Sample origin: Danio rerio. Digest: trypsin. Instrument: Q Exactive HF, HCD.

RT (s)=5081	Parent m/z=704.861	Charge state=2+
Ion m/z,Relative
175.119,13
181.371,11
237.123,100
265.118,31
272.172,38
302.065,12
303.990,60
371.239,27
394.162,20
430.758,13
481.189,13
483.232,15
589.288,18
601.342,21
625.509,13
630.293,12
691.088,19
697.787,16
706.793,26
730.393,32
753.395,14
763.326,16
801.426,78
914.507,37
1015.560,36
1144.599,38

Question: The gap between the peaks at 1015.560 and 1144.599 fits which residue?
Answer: That is a gap of 129.039, so it matches glutamate (E) (residue mass 129.043).

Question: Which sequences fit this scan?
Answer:
1. TYETLAEMVVPR | 0.99

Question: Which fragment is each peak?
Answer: a2 237.123; y7 801.426; y10 1144.599; y2 272.172; y8 914.507; y9 1015.560; y6 730.393; b2 265.118; y3 371.239; y5 601.342; b3 394.162; y1 175.119

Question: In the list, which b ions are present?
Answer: b2 and b3.

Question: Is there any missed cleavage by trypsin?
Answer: No missed sites.

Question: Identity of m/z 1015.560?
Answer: m/z 1015.560 is labelled y9, which refers to the last 9 residues (TLAEMVVPR), charge 1+.